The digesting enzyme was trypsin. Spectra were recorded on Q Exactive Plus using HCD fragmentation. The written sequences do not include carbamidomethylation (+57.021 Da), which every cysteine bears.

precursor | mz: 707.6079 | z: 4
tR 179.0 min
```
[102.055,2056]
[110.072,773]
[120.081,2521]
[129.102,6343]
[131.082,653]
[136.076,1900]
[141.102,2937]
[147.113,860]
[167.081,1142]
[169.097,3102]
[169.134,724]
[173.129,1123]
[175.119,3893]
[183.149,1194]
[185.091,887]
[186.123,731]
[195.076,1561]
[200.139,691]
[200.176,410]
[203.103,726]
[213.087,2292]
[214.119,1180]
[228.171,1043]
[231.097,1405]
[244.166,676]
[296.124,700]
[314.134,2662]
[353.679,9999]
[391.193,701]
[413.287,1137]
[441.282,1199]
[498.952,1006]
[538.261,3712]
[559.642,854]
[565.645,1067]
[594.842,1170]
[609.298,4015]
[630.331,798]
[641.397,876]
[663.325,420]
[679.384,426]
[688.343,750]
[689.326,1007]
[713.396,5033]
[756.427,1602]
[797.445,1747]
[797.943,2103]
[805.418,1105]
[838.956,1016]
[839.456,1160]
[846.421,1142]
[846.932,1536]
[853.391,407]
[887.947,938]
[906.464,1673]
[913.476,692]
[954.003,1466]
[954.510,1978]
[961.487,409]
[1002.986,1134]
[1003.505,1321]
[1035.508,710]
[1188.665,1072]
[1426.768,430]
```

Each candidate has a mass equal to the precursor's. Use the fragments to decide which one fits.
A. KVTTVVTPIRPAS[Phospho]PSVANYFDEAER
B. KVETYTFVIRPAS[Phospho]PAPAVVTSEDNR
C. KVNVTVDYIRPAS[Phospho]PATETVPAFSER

KVNVTVDYIRPAS[Phospho]PATETVPAFSER, option C. Count of matched b and y ions: 2 for A, 2 for B and 15 for C.

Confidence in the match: 0.99
Assignments:
y1	175.119
y3	391.193
y4	538.261
y5	609.298
y6 2+	353.679
y7	805.418
y8	906.464
y9	1035.508
b2	228.171
b4	441.282
b6	641.397
b7	756.427
b10	1188.665
b10 2+	594.842
b15 2+	846.421
y6-H2O	688.343
y6-NH3	689.326
b13-H3PO4 2+	713.396
b15-H3PO4 2+	797.445
b16-H2O 2+	887.947
b18-H2O 2+	1002.986
a2	200.176
a4	413.287
int(PA-CO)	141.102
int(PA)	169.097
int(VN-CO)	186.123
int(TE-CO)	203.103
int(TE-H2O)	213.087
int(VN)	214.119
int(TE)	231.097
immonium E	102.055
immonium F	120.081
immonium Y	136.076
b15-H3PO4 2+ 13C	797.943